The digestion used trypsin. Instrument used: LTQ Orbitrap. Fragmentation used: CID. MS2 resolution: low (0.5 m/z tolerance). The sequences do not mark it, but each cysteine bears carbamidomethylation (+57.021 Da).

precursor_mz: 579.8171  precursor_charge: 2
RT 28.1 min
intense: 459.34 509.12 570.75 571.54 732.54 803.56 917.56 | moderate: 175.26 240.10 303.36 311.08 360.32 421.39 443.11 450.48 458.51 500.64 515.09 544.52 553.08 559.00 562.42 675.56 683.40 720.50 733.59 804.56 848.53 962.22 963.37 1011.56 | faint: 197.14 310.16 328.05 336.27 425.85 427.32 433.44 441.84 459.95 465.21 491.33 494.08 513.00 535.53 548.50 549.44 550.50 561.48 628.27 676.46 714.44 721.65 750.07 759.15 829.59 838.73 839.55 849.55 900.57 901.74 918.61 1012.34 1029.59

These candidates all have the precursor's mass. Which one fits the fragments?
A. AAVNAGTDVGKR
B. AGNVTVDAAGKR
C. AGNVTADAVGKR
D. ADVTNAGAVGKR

Choice A, AAVNAGTDVGKR. Counting the matched b and y ions gives 11 for A, 6 for B, 7 for C and 5 for D.

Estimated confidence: secure, 99%
Labelled peaks:
- y4, 459.34
- y7, 732.54
- p-H2O^2, 570.75
- y9, 917.56
- y8, 803.56
- y10^2, 509.12
- y6, 675.56
- y7 M+1, 733.59
- y8 M+1, 804.56
- y2, 303.36
- b8-NH3, 683.40
- y3, 360.32
- y1, 175.26
- y11^2, 544.52
- y9 M+1, 918.61
- b5, 427.32
- y9-NH3, 900.57
- y7-H2O, 714.44
- y6 M+1, 676.46